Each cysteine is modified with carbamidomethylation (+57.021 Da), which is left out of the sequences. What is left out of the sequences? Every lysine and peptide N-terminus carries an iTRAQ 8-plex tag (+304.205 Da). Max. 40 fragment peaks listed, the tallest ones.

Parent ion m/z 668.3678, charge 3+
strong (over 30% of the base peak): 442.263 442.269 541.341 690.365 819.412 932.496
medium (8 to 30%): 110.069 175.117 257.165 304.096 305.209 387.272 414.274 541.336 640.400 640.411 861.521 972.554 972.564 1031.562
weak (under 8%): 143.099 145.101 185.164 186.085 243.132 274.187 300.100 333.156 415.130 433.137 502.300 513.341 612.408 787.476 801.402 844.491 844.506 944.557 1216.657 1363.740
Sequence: HVVFGQVLEGMDIVR (confidence 99%)
Modified residues: only the fixed ones; Chemical formula: C83[13C]7H147N24[15N]O24S; Error: -8.0 ppm; Matched intensity: 73%; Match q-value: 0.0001; Order not fixed by the main ion series: G10-M11
Fragment ions: 110.07 imm H; 175.12 y1; 257.17 y2-NH3; 274.19 y2; 304.10 int. GMD; 333.16 int. FGQ; 387.27 y3; 414.27 a1; 433.14 int. EGMD; 442.27 b1; 502.30 y4; 513.34 a2; 541.34 b2; 612.41 a3; 640.41 b3; 690.37 y6; 787.48 b4; 801.40 y7-H2O; 819.41 y7; 844.49 b5; 932.50 y8; 972.55 b6; 1031.56 y9; 1216.66 y11

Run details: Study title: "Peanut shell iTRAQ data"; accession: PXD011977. The sample under study is from Arachis hypogaea. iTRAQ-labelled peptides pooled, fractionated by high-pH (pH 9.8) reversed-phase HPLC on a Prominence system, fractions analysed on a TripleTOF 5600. Conditions of this sample: run type: fraction series; material: shell; extract: high-pH reversed-phase peptide fraction; itraq channels: mixed treatment conditions. Protein digestion was performed with trypsin. Mass spectrometer: TripleTOF 5600.